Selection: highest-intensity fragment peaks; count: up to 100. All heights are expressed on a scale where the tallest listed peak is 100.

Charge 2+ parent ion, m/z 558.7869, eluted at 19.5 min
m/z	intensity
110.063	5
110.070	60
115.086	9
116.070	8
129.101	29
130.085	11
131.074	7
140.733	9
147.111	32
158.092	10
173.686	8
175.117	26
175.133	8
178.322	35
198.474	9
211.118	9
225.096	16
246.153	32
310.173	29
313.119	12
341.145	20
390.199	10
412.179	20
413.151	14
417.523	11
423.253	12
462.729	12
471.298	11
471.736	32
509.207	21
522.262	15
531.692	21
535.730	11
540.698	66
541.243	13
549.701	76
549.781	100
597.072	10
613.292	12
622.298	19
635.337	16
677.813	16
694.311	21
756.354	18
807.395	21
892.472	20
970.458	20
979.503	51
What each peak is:
y1+ 147.111
y2+ 310.173
y3+ 423.253
y5+ 635.337
y7+ 892.472
y8+ 979.503
b2+ 225.096
b6+ 694.311
b7+ 807.395
b8+ 970.458
y1-H2O+ 129.101
y1-NH3+ 130.085
precursor-H2O++ 549.781
imm H 110.070
Sequences that fit:
1) HSEKPDIYK 99%
PTMs: none; Calculated mass: 1115.5611 Da; Error: -1.7 ppm; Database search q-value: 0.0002; Neutral mass: 1115.559 Da; Order taken from the database: E3-K4, P5-D6

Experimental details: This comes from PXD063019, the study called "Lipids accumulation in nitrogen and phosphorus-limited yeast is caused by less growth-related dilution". Species in the dataset: Yarrowia lipolytica and Rhodotorula toruloides. Recorded for this sample: strain: IFO0880; material: cells; method: label-free data-dependent acquisition, Orbitrap Fusion Lumos. enzyme=trypsin. For these spectra the fragmentation method was HCD.